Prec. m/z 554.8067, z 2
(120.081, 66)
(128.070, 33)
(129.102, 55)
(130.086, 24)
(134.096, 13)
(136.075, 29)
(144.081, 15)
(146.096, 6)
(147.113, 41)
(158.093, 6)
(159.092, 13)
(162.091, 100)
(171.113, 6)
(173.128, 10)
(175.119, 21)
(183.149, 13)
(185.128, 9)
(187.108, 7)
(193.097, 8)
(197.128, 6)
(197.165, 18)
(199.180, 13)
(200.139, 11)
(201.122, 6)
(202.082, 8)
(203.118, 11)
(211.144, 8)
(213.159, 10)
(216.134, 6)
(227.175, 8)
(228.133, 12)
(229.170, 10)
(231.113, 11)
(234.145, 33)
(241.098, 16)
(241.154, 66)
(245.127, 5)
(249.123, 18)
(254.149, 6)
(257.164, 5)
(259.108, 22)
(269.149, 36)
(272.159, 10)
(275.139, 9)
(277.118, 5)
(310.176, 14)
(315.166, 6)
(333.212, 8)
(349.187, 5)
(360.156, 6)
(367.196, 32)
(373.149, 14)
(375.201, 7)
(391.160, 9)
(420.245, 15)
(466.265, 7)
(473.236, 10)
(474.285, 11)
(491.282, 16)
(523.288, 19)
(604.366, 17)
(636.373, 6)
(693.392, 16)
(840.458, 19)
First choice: (+26.02)-IEFGLGVGYK (very likely, 85%); alternatively other (long shot, 15%)
Calculated mass: 1107.5964 Da
Cleavages seen: 8 of 9
Source protein: Outer membrane protein beta-barrel domain-containing protein (TDE_1717, Q73LZ5)
Position in protein: 206-215
Taxon: Treponema denticola
Residues the ladder does not order: I1-E2
Labelled peaks: 120.08 = immonium F; 129.10 = y1-H2O+; 130.09 = y1-NH3+; 136.08 = immonium Y; 147.11 = y1+; 228.13 = internal GLG; 241.15 = a2+; 269.15 = b2+; 310.18 = y2+; 349.19 = y3-H2O+; 367.20 = y3+; 375.20 = internal FGLG; 466.27 = y4+; 473.24 = b4+; 523.29 = y5+; 636.37 = y6+; 693.39 = y7+; 840.46 = y8+

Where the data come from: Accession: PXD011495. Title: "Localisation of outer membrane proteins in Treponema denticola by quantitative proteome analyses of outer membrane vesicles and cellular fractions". This one is from Treponema denticola ATCC 35405. Experimental condition: strain: ATCC 35405. The digest was prepared with trypsin. The instrument was Q Exactive.